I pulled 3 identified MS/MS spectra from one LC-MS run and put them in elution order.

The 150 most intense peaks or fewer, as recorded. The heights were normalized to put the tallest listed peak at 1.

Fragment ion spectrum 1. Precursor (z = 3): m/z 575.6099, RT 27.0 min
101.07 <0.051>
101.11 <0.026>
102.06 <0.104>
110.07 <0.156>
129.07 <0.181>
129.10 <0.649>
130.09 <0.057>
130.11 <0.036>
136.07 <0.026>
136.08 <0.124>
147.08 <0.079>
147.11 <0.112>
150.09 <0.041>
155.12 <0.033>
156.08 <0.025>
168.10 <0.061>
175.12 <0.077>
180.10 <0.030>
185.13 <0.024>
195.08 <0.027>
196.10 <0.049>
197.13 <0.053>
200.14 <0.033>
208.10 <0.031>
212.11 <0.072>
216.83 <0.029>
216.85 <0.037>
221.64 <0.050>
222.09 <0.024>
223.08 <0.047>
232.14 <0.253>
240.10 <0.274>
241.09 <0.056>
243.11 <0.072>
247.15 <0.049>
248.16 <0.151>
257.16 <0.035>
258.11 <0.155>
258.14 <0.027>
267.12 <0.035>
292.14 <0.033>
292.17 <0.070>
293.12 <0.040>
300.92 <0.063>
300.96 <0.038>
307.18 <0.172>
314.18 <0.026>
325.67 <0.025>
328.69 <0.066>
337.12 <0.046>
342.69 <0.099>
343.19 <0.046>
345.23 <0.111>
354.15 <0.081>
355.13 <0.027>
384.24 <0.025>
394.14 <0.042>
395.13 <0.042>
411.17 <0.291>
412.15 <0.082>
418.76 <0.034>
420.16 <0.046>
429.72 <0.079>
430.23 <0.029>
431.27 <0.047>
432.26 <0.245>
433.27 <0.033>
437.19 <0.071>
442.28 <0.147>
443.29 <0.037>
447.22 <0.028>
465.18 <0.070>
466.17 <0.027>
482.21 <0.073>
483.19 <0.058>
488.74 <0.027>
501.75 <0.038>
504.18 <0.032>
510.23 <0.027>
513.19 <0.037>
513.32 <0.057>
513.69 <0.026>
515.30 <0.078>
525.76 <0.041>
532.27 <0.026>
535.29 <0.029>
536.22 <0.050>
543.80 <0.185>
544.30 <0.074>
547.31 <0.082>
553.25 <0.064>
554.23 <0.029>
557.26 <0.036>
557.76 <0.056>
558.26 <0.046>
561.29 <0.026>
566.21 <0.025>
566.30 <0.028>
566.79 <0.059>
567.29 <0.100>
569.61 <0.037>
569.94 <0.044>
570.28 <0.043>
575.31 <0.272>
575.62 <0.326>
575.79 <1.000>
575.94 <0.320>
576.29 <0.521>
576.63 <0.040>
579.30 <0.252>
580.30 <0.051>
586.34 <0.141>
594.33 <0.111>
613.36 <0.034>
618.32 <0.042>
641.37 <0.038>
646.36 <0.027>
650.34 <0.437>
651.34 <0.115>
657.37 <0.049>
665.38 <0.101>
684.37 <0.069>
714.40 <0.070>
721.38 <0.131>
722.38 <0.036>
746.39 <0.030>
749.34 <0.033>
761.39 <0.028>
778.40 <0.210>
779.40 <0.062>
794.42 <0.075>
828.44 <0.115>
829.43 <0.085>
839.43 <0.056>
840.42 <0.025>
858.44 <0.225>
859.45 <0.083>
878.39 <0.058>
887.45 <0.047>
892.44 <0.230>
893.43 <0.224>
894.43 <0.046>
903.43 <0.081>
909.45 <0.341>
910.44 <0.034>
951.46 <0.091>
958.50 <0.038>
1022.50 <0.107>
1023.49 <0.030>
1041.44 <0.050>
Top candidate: RINYHYEESEQEK
Confidence: probable
Other possibilities: none found
Elemental formula: C74H109N21O27
Explained peaks: 101.07: Q immonium, 101.11: K immonium, 102.06: E immonium, 110.07: H immonium, 129.10: y1-H2O+, 130.09: y1-NH3+, 130.11: y1-H2O+ M+1, 136.08: Y immonium, 147.11: y1+, 258.14: y2-H2O+, 342.69: b5++, 343.19: b5++ M+1, 384.24: b3+, 488.74: b7++, 547.31: b4+, 553.25: b8++, 569.61: p-H2O+++, 569.94: p-NH3+++, 570.28: p-NH3+++ M+1, 684.37: b5+, 749.34: y6+, 878.39: y7+, 1041.44: y8+
Probable second peptide in the scan: EQNGAAM(ox)SLGR [z=2] - 175.12: y1+, 232.14: y2+, 258.11: b2+, 345.23: y3+, 432.26: y4+, 579.30: y5+, 650.34: y6+, 721.38: y7+, 778.40: y8+, 892.44: y9+

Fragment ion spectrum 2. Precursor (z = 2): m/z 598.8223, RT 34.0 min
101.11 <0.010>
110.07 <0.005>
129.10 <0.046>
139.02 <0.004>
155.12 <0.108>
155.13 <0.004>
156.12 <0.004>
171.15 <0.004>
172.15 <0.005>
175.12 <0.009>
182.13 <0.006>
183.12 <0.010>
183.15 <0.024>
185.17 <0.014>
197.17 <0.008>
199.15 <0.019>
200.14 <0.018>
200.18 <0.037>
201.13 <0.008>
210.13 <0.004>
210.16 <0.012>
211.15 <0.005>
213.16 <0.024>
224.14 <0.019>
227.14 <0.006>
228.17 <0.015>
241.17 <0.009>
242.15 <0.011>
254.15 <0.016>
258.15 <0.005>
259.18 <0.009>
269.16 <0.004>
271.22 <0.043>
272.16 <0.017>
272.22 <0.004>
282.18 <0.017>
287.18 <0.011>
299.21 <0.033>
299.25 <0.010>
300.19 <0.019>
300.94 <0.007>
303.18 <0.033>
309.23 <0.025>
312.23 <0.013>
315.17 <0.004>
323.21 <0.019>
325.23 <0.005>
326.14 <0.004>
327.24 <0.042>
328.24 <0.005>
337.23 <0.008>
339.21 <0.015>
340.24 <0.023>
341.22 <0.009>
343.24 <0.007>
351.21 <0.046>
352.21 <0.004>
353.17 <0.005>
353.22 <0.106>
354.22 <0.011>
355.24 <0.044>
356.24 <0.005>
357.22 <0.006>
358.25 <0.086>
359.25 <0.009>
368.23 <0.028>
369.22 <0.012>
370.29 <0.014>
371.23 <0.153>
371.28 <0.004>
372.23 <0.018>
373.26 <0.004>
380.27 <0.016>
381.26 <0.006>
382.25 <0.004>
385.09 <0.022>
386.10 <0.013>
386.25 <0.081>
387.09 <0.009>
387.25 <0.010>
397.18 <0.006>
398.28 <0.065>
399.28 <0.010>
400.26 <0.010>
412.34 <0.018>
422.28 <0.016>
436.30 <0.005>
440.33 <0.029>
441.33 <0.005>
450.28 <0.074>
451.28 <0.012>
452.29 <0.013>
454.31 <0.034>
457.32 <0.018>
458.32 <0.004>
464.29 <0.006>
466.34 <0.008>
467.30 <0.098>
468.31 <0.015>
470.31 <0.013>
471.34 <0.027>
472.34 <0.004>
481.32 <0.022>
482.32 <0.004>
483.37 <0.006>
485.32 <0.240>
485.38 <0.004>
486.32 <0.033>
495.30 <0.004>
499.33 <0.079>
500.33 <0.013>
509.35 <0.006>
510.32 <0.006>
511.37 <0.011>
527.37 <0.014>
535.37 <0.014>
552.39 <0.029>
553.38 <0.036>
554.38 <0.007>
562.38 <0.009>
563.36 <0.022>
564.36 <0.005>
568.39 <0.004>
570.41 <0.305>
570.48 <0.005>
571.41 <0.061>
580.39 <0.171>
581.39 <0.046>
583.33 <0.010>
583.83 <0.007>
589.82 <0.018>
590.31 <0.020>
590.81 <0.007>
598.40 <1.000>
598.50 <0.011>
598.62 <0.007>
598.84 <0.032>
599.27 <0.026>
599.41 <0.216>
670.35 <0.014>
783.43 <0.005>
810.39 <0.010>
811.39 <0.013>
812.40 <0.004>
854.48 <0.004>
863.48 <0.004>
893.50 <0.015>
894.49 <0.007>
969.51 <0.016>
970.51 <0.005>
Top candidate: QVDAIC(cam)HVVR
Confidence: probable
Other possibilities: none found
Elemental formula: C50H85N17O15S
Explained peaks: 110.07: H immonium, 175.12: y1+, 200.14: a2+, 210.13: b2-H2O+, 315.17: a3+, 326.14: b3-NH3+, 373.26: y3+, 397.18: b4-NH3+, 510.32: y4+, 589.82: p-H2O++, 590.31: p-NH3++, 590.81: p-NH3++ M+1, 670.35: y5+, 783.43: y6+, 854.48: y7+, 969.51: y8+, 970.51: y8+ M+1

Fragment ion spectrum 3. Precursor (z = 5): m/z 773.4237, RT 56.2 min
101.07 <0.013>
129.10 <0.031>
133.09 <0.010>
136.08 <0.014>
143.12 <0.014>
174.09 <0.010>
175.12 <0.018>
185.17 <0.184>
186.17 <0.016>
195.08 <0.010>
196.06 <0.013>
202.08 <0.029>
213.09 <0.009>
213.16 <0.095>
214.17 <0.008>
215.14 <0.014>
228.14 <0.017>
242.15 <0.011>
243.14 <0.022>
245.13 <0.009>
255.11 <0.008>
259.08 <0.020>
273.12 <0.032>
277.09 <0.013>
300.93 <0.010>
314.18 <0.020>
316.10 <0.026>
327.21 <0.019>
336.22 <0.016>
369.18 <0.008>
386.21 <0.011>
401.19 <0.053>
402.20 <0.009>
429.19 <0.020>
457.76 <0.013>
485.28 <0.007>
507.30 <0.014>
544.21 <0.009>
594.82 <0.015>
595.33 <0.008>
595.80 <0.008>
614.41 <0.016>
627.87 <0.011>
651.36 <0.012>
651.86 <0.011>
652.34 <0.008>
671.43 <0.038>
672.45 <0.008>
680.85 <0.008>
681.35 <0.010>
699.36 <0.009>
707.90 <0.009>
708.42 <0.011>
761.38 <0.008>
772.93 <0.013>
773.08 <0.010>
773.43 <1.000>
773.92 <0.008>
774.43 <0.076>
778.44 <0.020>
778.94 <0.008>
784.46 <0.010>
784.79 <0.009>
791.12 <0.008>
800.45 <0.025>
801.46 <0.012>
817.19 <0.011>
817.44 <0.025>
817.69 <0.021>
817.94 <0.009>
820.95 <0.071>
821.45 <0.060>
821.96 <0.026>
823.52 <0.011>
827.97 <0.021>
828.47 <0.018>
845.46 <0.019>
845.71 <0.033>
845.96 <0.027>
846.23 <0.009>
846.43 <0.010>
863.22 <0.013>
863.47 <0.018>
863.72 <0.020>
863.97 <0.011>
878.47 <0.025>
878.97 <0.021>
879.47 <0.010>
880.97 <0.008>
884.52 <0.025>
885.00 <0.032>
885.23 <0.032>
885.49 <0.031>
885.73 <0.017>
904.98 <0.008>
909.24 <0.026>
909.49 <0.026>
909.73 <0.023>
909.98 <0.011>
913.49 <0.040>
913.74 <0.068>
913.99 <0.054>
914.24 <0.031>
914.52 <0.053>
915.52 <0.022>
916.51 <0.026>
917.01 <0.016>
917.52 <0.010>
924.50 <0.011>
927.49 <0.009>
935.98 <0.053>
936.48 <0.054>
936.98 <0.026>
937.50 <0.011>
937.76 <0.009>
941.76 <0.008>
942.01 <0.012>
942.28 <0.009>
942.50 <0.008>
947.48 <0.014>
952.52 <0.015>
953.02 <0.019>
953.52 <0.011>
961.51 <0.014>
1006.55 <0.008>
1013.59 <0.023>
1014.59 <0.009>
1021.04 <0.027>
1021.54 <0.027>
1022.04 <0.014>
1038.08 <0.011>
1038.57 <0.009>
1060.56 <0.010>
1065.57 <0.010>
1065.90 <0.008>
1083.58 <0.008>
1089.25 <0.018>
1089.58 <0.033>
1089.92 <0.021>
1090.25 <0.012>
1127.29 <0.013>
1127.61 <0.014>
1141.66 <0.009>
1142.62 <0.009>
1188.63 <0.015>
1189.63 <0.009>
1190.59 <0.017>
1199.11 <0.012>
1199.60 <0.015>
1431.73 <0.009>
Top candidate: VLNSAIANAEHNYDLDINKLVVSDIQVNEGPTLKR
Confidence: probable
Other possibilities: none found
Elemental formula: C168H276N48O56
Taxon: Brochothrix thermosphacta
Explained peaks: 101.07: Q immonium, 136.08: Y immonium, 175.12: y1+, 185.17: a2+, 186.17: a2+ M+1, 213.16: b2+, 214.17: b2+ M+1, 255.11: int NSA-H2O, 273.12: int NSA, 327.21: b3+, 336.22: y6++, 386.21: int LNSA, 457.76: y8++, 485.28: b5+, 507.30: y9++, 614.41: y5+, 627.87: y11++, 671.43: y6+, 699.36: b19+++, 708.42: y19+++, 773.43: p^5, 778.44: y14++, 778.94: y14++ M+1, 784.46: y21+++, 784.79: y21+++ M+1, 827.97: y15++, 828.47: y15++ M+1, 884.52: y16++, 914.52: y8+, 915.52: y8+ M+1, 1013.59: y9+, 1014.59: y9+ M+1, 1065.57: y28+++, 1065.90: y28+++ M+1, 1089.25: y29+++, 1089.58: y29+++ M+1, 1089.92: y29+++ M+2, 1090.25: y29+++ M+3

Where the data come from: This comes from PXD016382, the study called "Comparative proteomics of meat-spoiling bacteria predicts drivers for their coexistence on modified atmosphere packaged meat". Digestion: trypsin. Spectra were recorded on Q Exactive HF-X using HCD fragmentation.